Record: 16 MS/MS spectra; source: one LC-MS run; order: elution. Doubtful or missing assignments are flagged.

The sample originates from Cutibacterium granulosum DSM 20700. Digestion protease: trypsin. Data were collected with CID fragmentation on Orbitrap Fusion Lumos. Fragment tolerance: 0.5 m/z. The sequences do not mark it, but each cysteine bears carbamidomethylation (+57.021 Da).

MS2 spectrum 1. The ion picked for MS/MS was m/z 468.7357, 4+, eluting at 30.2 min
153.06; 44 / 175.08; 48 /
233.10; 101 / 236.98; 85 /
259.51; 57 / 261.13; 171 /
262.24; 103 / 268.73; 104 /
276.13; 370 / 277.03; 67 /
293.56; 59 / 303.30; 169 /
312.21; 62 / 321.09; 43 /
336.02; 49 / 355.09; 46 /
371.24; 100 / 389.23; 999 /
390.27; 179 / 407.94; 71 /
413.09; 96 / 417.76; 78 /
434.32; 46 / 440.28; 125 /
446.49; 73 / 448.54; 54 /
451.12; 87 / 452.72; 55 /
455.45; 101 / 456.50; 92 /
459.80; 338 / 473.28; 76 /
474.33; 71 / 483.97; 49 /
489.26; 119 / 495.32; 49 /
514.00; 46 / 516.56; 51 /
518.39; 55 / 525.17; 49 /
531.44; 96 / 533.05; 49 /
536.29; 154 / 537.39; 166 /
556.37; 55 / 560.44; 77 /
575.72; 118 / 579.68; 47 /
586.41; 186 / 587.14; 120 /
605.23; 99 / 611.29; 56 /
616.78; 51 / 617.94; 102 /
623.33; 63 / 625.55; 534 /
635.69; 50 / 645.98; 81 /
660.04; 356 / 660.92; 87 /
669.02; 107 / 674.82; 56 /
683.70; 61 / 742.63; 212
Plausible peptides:
- TGQHTNAVHGFVSM[Oxidation]LTR (0.99)
Peak labels: 389.23 y3, 625.55 b12^2, 276.13 y2, 660.04 b13-H2O^2, 742.63 b14^2, 390.27 y3 isotope, 536.29 y4, 575.72 b11^2, 669.02 b13^2, 268.73 y4^2, 371.24 y3-H2O, 605.23 y5-H2O, 623.33 y5, 525.17 b5, 175.08 y1

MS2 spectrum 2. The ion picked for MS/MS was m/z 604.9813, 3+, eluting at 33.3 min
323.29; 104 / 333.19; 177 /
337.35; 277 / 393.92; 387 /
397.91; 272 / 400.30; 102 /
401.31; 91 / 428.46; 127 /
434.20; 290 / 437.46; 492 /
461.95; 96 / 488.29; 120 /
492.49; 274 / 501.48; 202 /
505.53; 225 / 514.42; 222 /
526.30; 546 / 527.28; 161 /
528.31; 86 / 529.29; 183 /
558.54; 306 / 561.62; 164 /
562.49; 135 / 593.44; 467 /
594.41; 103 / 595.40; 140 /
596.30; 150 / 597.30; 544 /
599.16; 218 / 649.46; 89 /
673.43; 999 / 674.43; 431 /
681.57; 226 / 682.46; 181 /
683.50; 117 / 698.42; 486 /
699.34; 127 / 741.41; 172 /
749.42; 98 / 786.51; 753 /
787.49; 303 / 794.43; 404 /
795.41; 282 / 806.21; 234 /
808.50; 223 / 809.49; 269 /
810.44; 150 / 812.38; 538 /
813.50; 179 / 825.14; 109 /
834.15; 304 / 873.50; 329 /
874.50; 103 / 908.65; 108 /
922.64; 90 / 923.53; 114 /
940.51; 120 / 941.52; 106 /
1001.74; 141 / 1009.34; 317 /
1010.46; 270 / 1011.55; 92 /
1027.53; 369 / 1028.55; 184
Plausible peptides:
- RIQQFLSQNTYTGEK (0.99)
Peak labels: 673.43 b5, 786.51 b6, 526.30 b4, 597.30 y5, 812.38 y7, 437.46 b7^2, 698.42 y6, 674.43 b5 isotope, 393.92 b6^2, 1027.53 y9, 873.50 b7, 558.54 b9^2, 834.15 b14^2, 787.49 b6 isotope, 434.20 y4, 337.35 b5^2, 514.42 y9^2, 599.16 parent-H2O^3, 501.48 b8^2, 1028.55 y9 isotope, 813.50 y7 isotope, 333.19 y3, 527.28 b4 isotope, 699.34 y6 isotope, 940.51 y8, 874.50 b7 isotope

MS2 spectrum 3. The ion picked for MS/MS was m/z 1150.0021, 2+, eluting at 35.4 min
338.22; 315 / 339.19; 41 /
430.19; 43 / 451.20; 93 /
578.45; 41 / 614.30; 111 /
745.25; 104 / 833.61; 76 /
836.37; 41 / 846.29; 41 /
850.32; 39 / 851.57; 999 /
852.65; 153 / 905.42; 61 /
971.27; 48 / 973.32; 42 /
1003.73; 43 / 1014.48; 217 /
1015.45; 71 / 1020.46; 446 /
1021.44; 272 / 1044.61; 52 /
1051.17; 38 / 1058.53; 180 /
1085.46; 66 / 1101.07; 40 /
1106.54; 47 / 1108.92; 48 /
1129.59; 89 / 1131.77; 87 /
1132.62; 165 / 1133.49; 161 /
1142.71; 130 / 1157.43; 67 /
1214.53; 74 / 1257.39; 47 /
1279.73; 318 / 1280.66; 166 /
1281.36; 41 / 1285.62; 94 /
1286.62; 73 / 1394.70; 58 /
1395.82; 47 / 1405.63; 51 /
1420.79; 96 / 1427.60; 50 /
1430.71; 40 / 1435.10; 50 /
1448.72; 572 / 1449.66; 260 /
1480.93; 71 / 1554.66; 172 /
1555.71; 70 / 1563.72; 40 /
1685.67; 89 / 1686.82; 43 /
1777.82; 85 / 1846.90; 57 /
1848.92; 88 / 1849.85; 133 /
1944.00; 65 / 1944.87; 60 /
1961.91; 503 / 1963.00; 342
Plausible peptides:
- IAHEYMCDHGAYPSTLDYR (0.99)
Peak labels: 851.57 y7, 1448.72 b12, 1961.91 b17, 1020.46 b8, 1963.00 b17 isotope, 1279.73 y11, 338.22 y2, 1021.44 b8 isotope, 1449.66 b12 isotope, 1014.48 y8, 1554.66 y13, 1280.66 y11 isotope, 852.65 y7 isotope, 1142.71 y10, 614.30 b5, 745.25 b6, 1285.62 b11, 451.20 b4, 1129.59 a9, 1685.67 y14, 1848.92 y15, 833.61 y7-H2O, 1214.53 b10, 1286.62 b11 isotope, 1015.45 y8 isotope, 1555.71 y13 isotope, 1157.43 b9, 1085.46 y9, 1944.00 b17-H2O, 905.42 b7, 1944.87 b17-H2O isotope, 1394.70 y12, 1846.90 b16, 1395.82 y12 isotope, 1686.82 y14 isotope, 1430.71 b12-H2O

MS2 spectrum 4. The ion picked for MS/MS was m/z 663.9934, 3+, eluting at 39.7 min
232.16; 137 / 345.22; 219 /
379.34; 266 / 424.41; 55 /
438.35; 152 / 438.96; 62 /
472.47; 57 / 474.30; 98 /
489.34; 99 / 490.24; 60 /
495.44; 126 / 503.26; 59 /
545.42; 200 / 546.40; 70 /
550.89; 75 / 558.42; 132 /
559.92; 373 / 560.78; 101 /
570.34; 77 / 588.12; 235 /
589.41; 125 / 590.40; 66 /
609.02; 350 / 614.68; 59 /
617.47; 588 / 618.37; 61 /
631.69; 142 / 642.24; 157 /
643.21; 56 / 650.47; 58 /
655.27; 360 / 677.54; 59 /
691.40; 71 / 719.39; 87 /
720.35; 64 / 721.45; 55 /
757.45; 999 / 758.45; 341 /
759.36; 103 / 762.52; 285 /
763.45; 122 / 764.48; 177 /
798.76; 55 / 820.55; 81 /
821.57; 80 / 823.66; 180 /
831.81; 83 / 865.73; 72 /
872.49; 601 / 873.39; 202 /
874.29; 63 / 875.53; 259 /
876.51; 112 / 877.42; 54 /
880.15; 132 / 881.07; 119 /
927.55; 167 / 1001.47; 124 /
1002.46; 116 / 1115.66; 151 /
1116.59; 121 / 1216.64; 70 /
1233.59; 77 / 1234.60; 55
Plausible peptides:
- GRGYVSAALNEDPDAEIGR (0.99)
Peak labels: 757.45 y7, 872.49 y8, 617.47 b12^2, 559.92 b11^2, 758.45 y7 isotope, 762.52 b8, 379.34 y7^2, 875.53 b9, 345.22 y3, 873.39 y8 isotope, 545.42 y5, 823.66 b16^2, 438.35 b9^2, 1115.66 y10, 232.16 y2, 558.42 y10^2, 880.15 b17^2 or y17-H2O^2, 495.44 b10^2, 1001.47 y9, 763.45 b8 isotope, 1116.59 y10 isotope, 876.51 b9 isotope, 474.30 y4, 1233.59 b12, 550.89 b11-H2O^2, 691.40 b7, 546.40 y5 isotope, 1216.64 b12-NH3, 650.47 y12^2, 1234.60 b12 isotope

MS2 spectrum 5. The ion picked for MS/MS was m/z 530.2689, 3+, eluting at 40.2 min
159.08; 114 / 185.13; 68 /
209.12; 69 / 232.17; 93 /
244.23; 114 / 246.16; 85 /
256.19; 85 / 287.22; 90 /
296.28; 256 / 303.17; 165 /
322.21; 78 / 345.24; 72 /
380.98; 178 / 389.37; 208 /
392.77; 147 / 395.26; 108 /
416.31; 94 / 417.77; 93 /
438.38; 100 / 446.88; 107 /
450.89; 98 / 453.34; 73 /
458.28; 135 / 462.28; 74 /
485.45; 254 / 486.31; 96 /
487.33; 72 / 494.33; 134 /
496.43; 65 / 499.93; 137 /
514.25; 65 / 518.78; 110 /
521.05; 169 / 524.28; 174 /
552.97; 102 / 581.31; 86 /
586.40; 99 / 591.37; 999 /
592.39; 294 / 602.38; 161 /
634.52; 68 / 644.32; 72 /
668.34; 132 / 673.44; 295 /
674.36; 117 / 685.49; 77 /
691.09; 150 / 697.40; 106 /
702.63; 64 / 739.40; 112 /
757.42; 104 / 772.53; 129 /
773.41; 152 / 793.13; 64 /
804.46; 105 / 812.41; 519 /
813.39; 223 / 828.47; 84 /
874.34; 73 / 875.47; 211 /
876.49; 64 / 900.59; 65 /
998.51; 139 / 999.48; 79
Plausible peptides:
- AHLYPDDWPIHPK (0.99)
Peak labels: 591.37 y5, 812.41 b7, 673.44 b11^2, 592.39 y5 isotope, 296.28 y5^2, 813.39 b7 isotope, 875.47 y7-NH3, 389.37 y6^2, 524.28 parent-H2O^3, 691.09 y11^2, 998.51 b8, 499.93 b8^2, 494.33 y4, 159.08 W immonium, 244.23 y2, 446.88 y7^2, 697.40 b6, 552.97 y9^2, 999.48 b8 isotope, 322.21 b3, 209.12 b2, 634.52 y10^2, 876.49 y7-NH3 isotope

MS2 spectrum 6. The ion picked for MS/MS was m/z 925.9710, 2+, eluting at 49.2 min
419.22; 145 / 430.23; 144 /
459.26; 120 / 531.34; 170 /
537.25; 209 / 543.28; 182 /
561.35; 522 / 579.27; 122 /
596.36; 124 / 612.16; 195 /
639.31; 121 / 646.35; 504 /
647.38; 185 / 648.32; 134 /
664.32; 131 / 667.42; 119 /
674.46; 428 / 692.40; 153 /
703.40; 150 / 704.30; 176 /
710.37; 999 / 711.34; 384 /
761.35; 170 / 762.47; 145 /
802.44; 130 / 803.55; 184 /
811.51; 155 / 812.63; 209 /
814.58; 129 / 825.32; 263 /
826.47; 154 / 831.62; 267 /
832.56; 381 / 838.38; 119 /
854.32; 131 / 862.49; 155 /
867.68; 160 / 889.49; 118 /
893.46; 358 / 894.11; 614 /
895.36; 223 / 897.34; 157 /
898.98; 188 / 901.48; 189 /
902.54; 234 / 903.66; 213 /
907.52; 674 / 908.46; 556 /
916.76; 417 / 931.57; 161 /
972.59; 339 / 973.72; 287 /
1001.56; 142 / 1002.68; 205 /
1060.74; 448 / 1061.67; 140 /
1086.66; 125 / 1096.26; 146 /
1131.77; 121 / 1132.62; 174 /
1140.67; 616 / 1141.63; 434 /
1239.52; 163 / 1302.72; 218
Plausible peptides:
- YGGATVGAATAVGTIAAM[Oxidation]PR (0.90)
Peak labels: 561.35 y5, 674.46 y6, 916.76 parent-H2O^2, 832.56 y8, 902.54 b11-H2O, 1302.72 y14, 1002.68 y10, 531.34 b6-H2O, 931.57 y9, 419.22 y3, 1001.56 b12-H2O, 1086.66 y11-NH3

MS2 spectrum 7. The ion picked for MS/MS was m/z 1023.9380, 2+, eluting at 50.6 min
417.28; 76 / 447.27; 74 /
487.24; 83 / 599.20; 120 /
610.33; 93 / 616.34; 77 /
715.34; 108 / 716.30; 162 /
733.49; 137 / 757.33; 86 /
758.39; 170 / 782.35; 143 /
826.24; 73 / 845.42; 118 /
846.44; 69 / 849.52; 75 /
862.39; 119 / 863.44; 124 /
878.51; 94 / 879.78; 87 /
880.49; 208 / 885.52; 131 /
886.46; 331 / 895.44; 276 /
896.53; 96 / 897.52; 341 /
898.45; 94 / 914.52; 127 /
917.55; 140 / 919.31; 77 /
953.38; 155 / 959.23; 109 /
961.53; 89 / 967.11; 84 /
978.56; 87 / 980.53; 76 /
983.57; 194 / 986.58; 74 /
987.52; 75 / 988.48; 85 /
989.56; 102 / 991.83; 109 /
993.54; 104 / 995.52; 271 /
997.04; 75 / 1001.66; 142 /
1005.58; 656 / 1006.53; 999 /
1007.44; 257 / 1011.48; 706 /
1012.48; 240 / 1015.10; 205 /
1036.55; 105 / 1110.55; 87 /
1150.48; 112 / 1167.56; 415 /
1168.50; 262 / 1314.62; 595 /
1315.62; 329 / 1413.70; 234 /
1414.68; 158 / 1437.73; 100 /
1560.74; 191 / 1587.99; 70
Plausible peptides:
- NVDGTFVM[Oxidation]GVNDGDYDNAK (0.99)
Peak labels: 1011.48 y9, 1314.62 y12, 1167.56 y11, 897.52 y8, 1315.62 y12 isotope, 1168.50 y11 isotope, 1012.48 y9 isotope, 1413.70 y13, 880.49 b8, 1015.10 parent-H2O^2, 1560.74 y14, 1414.68 y13 isotope, 782.35 y7, 917.55 y17^2, 733.49 b7, 863.44 b8-NH3, 862.39 b8-H2O, 1150.48 b11 or y11-NH3, 715.34 b7-H2O, 1036.55 b10, 1437.73 b14, 898.45 y8 isotope, 610.33 y5, 1110.55 y10, 967.11 y18^2, 487.24 b5, 616.34 b6-H2O, 447.27 y4

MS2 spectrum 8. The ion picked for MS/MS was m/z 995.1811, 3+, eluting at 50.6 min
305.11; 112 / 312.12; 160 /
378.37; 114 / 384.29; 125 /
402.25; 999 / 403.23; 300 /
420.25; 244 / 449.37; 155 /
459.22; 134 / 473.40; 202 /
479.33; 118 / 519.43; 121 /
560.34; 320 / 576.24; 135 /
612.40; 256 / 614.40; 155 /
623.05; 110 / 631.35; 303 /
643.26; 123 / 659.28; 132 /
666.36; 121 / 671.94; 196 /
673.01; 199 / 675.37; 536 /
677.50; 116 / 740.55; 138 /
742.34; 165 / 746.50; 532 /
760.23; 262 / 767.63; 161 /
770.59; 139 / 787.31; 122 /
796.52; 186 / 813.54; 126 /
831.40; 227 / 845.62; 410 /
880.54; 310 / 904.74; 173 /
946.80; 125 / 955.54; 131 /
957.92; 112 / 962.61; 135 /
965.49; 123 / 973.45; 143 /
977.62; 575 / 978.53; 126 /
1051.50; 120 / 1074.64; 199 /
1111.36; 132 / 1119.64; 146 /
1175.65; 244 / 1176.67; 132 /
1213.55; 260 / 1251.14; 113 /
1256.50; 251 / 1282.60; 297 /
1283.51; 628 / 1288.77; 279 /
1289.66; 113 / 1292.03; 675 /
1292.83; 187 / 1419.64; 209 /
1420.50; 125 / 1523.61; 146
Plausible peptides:
- SAPDVDGKPALSVANSSVITTQVADSAPSAK (0.90)
Peak labels: 402.25 y4, 1292.03 b27^2, 675.37 y7, 746.50 y8, 845.62 y9, 560.34 y6, 403.23 y4 isotope, 1288.77 y13, 1256.50 b26^2, 1175.65 y12, 1419.64 b30^2, 473.40 y5, 1074.64 y11, 614.40 a7, 1119.64 b23^2, 973.45 y10, 770.59 b8, 1176.67 y12 isotope, 955.54 b20^2 or y10-H2O, 384.29 y4-H2O, 946.80 b20-H2O^2, 1051.50 b11, 1289.66 y13 isotope

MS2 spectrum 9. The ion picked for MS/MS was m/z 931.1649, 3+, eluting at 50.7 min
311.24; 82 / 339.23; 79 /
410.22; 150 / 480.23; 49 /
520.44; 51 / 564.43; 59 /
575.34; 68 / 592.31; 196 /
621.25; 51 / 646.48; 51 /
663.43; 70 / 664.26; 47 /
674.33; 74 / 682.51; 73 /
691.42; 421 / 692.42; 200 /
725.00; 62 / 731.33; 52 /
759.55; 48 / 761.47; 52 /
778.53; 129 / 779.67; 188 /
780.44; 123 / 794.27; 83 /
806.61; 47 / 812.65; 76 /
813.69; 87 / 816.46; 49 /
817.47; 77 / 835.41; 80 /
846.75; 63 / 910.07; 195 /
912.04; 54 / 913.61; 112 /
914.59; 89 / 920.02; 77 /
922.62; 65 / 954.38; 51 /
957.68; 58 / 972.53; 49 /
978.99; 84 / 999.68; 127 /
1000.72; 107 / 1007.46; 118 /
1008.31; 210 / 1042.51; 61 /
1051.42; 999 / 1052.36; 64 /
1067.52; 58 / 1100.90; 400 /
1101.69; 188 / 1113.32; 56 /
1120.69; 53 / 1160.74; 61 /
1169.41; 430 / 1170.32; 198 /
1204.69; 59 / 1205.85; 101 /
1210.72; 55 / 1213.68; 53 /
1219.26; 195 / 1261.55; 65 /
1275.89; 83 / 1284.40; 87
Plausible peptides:
- GNALVHVSGHAAQGELLYAYNVVRPR (0.90)
Peak labels: 1051.42 y19^2, 1169.41 y21^2, 691.42 b7, 1100.90 y20^2, 692.42 b7 isotope, 592.31 b6, 410.22 y3-H2O, 778.53 b8, 1007.46 y18^2, 978.99 y17^2, 835.41 b9, 339.23 b4-NH3, 817.47 b9-H2O, 674.33 b7-NH3, 682.51 y11^2, 575.34 b6-NH3, 1120.69 y9-NH3, 761.47 b8-NH3, 972.53 b10

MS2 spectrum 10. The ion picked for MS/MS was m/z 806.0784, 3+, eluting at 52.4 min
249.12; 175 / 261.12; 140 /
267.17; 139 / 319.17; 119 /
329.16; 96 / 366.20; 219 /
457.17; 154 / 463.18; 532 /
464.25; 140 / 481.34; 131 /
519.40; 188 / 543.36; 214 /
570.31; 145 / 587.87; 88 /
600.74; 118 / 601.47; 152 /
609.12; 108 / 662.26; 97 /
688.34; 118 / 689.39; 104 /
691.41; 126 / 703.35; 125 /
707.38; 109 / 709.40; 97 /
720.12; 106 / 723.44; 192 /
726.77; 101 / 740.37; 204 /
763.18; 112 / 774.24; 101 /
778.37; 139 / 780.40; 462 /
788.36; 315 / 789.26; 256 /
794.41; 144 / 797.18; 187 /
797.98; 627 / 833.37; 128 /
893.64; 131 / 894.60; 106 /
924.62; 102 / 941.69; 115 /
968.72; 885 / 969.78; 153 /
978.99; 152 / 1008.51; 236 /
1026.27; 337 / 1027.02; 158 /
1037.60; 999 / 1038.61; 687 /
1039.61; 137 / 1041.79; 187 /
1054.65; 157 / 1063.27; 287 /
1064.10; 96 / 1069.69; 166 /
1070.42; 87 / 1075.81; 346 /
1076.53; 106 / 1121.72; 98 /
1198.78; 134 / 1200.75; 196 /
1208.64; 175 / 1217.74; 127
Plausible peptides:
- EHVDPEVPTVLYPSIHLNDNK (0.90)
Peak labels: 1037.60 y9, 968.72 y17^2, 1038.61 y9 isotope, 463.18 b4-H2O, 1075.81 y19^2, 1026.27 y18^2, 788.36 b7-H2O, 366.20 b3, 543.36 b10-H2O^2, 740.37 y6, 1200.75 y10, 723.44 y6-NH3, 519.40 y9^2, 249.12 b2-H2O, 1069.69 b19-H2O^2, 261.12 y2, 464.25 b4-H2O isotope, 267.17 b2, 481.34 b4, 707.38 b6, 609.12 b11^2

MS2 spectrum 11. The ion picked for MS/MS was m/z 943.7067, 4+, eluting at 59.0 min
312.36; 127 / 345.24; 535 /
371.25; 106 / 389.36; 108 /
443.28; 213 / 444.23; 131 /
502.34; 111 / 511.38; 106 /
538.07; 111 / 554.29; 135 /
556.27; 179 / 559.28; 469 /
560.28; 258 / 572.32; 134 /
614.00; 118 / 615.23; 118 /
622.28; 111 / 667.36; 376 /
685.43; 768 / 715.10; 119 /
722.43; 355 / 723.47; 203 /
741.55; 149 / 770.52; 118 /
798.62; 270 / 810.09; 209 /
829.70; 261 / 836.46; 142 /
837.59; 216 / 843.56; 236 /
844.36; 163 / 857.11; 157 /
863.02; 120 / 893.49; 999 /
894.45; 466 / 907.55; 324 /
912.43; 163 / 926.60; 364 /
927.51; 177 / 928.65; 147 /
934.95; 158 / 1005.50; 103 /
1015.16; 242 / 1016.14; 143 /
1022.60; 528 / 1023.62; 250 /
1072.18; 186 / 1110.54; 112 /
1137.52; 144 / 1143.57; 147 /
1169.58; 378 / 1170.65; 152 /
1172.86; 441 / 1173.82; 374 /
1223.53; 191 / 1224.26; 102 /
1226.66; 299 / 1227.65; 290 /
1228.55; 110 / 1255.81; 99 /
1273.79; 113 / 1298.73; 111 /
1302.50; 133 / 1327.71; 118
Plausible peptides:
- TLDEYFPNKVHQQIVSEPFATTGM[Oxidation]EGNYDVVAR (0.99)
Peak labels: 893.49 y8, 345.24 y3, 1022.60 y9, 559.28 y5, 894.45 y8 isotope, 1172.86 b20^2, 1169.58 y10, 722.43 y6, 1226.66 y11, 1227.65 y11 isotope, 1023.62 y9 isotope, 1015.16 b17^2, 723.47 y6 isotope, 1072.18 b28^3, 1170.65 y10 isotope, 1143.57 b30^3, 836.46 y7, 1302.50 b23^2, 715.10 y13^2, 614.00 y11^2, 1327.71 y12 or b11-NH3, 1273.79 b22^2, 1110.54 b29^3, 622.28 b5, 1005.50 y9-NH3

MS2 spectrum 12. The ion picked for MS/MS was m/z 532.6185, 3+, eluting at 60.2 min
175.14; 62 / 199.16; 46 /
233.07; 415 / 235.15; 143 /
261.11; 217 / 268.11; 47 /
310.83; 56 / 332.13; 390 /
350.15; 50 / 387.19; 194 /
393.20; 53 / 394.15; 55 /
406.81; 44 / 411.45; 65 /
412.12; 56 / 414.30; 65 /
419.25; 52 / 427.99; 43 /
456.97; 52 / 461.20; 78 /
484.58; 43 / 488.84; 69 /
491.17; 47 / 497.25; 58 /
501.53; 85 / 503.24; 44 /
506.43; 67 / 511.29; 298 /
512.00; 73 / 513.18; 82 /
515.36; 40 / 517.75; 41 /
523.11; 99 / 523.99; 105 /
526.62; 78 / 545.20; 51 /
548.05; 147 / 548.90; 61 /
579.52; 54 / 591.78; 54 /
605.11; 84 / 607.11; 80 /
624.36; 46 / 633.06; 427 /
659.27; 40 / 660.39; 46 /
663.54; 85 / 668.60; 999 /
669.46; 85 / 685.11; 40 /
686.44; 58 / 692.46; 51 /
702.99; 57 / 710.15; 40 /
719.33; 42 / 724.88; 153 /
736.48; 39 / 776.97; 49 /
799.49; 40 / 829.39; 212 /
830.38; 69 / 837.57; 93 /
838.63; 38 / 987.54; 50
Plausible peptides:
- M[Oxidation]LAGLLTGHWLPDR (0.99)
Peak labels: 668.60 y12^2, 633.06 y11^2, 233.07 a2, 332.13 b3, 261.11 b2, 387.19 y3, 724.88 y13^2, 548.05 y9^2, 175.14 y1, 686.44 y5

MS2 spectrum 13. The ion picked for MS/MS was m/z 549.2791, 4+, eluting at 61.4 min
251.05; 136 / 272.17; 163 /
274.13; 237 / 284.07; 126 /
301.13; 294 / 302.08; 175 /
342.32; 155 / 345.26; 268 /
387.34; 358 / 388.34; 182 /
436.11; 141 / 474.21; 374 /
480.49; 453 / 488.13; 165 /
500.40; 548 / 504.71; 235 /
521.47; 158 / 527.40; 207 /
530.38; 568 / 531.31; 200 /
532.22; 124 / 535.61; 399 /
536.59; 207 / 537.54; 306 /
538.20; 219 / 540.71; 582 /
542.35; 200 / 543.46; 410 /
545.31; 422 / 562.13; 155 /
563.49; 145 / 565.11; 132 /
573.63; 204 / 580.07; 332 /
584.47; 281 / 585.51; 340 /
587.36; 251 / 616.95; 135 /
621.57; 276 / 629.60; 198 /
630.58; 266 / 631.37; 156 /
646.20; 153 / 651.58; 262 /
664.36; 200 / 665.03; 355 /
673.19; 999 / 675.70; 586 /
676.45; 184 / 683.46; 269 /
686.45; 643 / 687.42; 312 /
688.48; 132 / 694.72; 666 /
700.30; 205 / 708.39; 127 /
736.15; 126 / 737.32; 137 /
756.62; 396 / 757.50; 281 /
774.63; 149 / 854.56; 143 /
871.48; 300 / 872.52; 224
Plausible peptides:
- LGYLHVPDMVSNGWAELHR (0.80)
Peak labels: 694.72 y18^3, 675.70 y17^3, 535.61 y9^2, 756.62 y13^2, 584.47 b5, 683.46 b6 or b13-H2O^2, 504.71 b9-H2O^2 or y13^3, 342.32 b6^2, 563.49 b10^2

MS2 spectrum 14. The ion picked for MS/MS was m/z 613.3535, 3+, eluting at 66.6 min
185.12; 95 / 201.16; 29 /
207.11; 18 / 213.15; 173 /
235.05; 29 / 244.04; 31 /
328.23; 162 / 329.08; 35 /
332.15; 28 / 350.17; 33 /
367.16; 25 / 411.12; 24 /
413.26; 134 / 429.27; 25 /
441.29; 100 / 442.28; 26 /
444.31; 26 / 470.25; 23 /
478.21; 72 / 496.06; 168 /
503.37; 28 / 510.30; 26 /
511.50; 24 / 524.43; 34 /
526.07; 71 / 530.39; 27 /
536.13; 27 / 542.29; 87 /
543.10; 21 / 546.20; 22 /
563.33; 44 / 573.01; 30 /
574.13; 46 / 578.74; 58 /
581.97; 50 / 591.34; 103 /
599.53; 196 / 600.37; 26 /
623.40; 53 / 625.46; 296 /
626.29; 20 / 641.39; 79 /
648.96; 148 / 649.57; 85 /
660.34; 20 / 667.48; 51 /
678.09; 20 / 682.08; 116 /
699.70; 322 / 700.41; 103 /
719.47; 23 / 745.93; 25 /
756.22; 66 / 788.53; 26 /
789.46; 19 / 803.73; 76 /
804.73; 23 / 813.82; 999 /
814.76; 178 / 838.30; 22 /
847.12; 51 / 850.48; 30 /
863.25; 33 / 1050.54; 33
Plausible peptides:
- LVDITVFPSHLIAVADK (0.99)
Peak labels: 813.82 y15^2, 699.70 y13^2, 599.53 y11^2, 213.15 b2, 328.23 b3, 648.96 y12^2, 413.26 a4, 441.29 b4, 185.12 a2, 542.29 b5, 641.39 b6, 623.40 b6-H2O, 1050.54 y10, 503.37 y5, 788.53 b7, 442.28 b4 isotope, 543.10 b5 isotope

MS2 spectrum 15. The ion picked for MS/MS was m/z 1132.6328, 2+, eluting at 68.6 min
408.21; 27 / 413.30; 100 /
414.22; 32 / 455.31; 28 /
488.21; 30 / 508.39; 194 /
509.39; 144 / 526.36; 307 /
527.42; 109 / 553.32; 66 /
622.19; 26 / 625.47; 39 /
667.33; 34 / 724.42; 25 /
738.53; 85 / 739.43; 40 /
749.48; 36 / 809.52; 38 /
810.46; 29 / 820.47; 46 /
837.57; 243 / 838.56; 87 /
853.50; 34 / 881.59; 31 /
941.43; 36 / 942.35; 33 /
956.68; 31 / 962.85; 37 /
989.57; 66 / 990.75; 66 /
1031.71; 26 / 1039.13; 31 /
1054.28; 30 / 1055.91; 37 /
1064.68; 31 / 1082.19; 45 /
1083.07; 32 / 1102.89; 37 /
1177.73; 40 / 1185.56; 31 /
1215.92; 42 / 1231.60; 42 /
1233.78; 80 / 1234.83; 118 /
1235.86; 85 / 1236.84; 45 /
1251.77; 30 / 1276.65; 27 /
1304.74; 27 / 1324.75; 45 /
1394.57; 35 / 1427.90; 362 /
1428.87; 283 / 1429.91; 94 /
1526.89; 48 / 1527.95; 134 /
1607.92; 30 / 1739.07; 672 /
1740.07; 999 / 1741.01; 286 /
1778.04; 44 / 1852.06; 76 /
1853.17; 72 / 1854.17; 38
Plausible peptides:
- VANKLPDVPVELGFVELAEPK (0.99)
Peak labels: 1739.07 y16, 1427.90 y13, 526.36 b5, 1428.87 y13 isotope, 837.57 b8, 508.39 b5-H2O, 527.42 b5 isotope, 413.30 b4, 838.56 b8 isotope, 738.53 b7, 1852.06 y17, 1853.17 y17 isotope, 990.75 y18^2, 989.57 y9, 1526.89 y14, 820.47 b8-NH3, 1231.60 y11, 739.43 b7 isotope, 809.52 a8, 414.22 b4 isotope

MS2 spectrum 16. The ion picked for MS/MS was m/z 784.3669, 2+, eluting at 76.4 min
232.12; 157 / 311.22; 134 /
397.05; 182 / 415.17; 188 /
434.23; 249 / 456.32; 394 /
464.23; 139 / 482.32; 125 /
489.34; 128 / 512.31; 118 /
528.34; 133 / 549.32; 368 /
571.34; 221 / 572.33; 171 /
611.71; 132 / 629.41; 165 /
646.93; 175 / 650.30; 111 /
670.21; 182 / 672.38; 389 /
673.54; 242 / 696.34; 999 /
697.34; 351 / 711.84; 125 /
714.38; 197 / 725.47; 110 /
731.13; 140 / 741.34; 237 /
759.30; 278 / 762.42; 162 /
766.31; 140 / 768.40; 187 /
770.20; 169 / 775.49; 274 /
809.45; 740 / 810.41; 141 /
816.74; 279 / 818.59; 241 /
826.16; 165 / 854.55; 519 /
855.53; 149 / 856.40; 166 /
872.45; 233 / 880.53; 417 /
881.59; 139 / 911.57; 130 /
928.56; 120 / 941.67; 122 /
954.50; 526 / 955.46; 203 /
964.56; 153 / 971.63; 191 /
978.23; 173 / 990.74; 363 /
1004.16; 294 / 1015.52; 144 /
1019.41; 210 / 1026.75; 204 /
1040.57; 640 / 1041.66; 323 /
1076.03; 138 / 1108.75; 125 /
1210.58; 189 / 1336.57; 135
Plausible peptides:
- ELDGLCALFDMAGR (0.99)
Peak labels: 696.34 y6, 809.45 y7, 1040.57 y9, 880.53 y8, 549.32 y5, 697.34 y6 isotope, 1041.66 y9 isotope, 759.30 b7, 775.49 parent-H2O^2, 434.23 y4, 741.34 b7-H2O, 872.45 b8, 1019.41 b9, 1210.58 y11, 415.17 b4, 232.12 y2, 810.41 y7 isotope, 881.59 y8 isotope, 1336.57 b12, 528.34 b5